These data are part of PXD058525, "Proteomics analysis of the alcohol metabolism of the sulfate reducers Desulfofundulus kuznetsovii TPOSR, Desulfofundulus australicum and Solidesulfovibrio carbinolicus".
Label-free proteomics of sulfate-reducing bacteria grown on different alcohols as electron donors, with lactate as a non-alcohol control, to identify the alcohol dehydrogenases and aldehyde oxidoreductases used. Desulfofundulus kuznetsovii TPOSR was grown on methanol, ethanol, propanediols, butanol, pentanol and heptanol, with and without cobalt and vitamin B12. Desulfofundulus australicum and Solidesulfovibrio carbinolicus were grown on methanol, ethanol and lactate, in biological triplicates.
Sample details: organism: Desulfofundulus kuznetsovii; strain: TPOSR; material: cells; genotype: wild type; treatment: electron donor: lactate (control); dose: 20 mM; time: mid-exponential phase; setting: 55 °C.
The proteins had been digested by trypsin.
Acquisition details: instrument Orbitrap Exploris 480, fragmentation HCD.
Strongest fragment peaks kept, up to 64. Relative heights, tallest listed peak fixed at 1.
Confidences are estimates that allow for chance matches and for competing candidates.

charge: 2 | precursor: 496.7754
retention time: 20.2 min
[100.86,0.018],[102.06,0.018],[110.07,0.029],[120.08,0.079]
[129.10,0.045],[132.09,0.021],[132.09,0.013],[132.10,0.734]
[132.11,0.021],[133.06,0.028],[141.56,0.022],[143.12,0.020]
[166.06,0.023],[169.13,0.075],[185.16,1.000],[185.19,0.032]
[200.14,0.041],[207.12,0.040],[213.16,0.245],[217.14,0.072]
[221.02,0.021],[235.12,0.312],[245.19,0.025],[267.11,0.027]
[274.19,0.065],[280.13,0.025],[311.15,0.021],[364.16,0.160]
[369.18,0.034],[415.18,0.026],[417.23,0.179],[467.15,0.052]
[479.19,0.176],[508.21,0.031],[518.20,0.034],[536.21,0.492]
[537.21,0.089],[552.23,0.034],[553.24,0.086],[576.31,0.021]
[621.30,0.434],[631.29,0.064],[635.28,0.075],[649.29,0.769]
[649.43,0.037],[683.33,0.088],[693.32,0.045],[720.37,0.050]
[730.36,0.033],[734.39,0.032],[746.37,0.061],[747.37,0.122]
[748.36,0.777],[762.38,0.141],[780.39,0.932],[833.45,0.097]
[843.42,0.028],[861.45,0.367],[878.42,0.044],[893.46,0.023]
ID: VIPHEDGLL 0.50 / VIPHEDGIL 0.50
Measured neutral mass: 991.536 Da
Annotated peaks (best match):
102.06 → immonium E
110.07 → immonium H
132.10 → y1
185.16 → a2
207.12 → int PH-CO
213.16 → b2
235.12 → int PH
245.19 → y2
267.11 → int HE
364.16 → int PHE
415.18 → int EDGL
417.23 → y4
479.19 → int PHED
536.21 → int PHEDG
576.31 → b5
649.29 → int PHEDGL
683.33 → y6
720.37 → a7
730.36 → b7-H2O
748.36 → b7
762.38 → y7-H2O
780.39 → y7
833.45 → a8
861.45 → b8
893.46 → y8